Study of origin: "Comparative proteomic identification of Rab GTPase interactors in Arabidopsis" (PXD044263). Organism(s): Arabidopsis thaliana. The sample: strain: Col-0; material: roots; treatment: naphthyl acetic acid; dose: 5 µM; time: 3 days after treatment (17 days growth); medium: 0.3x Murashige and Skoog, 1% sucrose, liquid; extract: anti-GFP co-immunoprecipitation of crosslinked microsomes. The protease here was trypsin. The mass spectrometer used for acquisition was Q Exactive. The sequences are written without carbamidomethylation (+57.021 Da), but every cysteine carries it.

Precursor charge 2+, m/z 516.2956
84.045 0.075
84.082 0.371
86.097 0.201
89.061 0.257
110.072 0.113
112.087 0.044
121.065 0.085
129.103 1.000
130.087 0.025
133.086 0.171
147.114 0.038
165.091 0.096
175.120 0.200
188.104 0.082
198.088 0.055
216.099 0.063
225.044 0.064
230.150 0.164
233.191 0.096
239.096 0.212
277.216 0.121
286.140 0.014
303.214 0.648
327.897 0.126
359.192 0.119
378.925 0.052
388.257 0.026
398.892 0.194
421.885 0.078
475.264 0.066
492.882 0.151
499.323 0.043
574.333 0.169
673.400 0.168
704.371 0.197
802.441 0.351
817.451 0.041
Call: TKEVVGDKR
Confidence: confident, 99%
Modifications: none | Chemical formula: C43H78N14O15 | Monoisotopic mass: 1030.5771 Da | Error: -0.4 ppm | Share of listed intensity explained: 40% | Bonds covered: 6 of 8 | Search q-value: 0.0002 | Observed mass: 1030.577 Da | Order not fixed by the main ion series: T1-K2, G6-D7
Fragment assignments:
84.045 0.075 [Imm-E-H2O]
84.082 0.371 [Imm-K-NH3]
86.097 0.201 [?]
89.061 0.257 [?]
110.072 0.113 [?]
112.087 0.044 [Imm-R-NH3]
121.065 0.085 [?]
129.103 1.000 [?]
130.087 0.025 [?]
133.086 0.171 [?]
147.114 0.038 [?]
165.091 0.096 [?]
175.120 0.200 [y1+]
188.104 0.082 [?]
198.088 0.055 [?]
216.099 0.063 [?]
225.044 0.064 [?]
230.150 0.164 [b2+]
233.191 0.096 [?]
239.096 0.212 [?]
277.216 0.121 [?]
286.140 0.014 [?]
303.214 0.648 [y2+]
327.897 0.126 [?]
359.192 0.119 [b3+]
378.925 0.052 [?]
388.257 0.026 [?]
398.892 0.194 [?]
421.885 0.078 [?]
475.264 0.066 [y4+]
492.882 0.151 [?]
499.323 0.043 [?]
574.333 0.169 [y5+]
673.400 0.168 [y6+]
704.371 0.197 [?]
802.441 0.351 [y7+]
817.451 0.041 [?]